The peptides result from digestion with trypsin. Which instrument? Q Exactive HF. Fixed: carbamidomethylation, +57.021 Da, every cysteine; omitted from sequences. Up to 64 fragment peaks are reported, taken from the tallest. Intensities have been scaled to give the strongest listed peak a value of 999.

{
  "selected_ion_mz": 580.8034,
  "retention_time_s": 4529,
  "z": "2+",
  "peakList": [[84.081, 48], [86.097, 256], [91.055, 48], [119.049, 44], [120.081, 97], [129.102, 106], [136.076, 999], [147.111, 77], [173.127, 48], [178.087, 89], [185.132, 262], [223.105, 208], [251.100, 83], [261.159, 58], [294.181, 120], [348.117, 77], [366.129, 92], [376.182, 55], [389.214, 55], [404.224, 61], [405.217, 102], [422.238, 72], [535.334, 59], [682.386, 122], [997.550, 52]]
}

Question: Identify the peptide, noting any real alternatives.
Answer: YSDLFLQFK
Confidence: 0.99

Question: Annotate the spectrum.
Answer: 84.081 immonium K-NH3; 86.097 immonium L/I; 120.081 immonium F; 129.102 y1-H2O; 136.076 immonium Y; 147.111 y1; 223.105 a2; 251.100 b2; 261.159 internal LF; 294.181 y2; 348.117 b3-H2O; 366.129 b3; 389.214 internal FLQ; 405.217 y3-NH3; 422.238 y3; 535.334 y4; 682.386 y5; 997.550 y8

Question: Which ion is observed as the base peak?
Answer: m/z 136.076 is labelled immonium Y, which refers to the immonium ion of tyrosine.

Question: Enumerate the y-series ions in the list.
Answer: y1, y2, y3, y4, y5 and y8.

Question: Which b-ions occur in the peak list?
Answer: b2 and b3.